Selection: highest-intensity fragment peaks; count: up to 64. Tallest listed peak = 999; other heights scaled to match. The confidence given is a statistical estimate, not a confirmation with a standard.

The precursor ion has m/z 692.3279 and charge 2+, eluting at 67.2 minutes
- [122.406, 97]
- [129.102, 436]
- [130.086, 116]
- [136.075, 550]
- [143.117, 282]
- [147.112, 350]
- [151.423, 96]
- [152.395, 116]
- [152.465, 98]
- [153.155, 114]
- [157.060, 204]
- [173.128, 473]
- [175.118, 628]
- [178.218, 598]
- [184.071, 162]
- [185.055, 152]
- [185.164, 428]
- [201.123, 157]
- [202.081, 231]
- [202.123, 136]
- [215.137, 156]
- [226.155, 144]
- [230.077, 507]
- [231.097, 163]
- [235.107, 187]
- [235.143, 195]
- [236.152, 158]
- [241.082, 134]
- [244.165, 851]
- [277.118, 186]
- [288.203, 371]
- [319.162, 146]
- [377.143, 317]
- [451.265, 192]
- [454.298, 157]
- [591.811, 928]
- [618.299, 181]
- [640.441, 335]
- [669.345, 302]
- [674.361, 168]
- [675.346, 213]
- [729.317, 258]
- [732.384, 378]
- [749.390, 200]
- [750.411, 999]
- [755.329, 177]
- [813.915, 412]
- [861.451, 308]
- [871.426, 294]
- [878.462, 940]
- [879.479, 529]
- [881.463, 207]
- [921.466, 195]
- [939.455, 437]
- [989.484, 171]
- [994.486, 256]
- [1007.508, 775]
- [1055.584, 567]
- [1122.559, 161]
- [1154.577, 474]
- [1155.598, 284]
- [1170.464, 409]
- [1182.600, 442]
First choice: NDFEQGELYLR
Confidence: very high
Alternatives: none close
Mods: none
Chemical formula: C61H90N16O21
Calculated monoisotopic mass: 1382.6466 Da
Precursor error: -3.9 ppm
Matched intensity: 32%
Cleavages seen: 7 of 10
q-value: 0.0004
From protein: Serine beta-lactamase-like protein LACTB, mitochondrial (LACTB, P83111)
Location: 285-295
Matched peaks: imm(Y) at 136.075; y1 at 175.118; a2 at 202.081; b2 at 230.077; y2 at 288.203; b3 at 377.143; y3 at 451.265; y6 at 750.411; y7-NH3 at 861.451; y7 at 878.462; y8-H2O at 989.484; y8 at 1007.508; y9 at 1154.577

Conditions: Species of origin: Homo sapiens. Recorded for this sample: material: retinal pigment epithelium, organelle-enriched fraction; clinical group: early AMD (Minnesota Grading System stage 2). Digest: trypsin. Acquired on Orbitrap Fusion Lumos.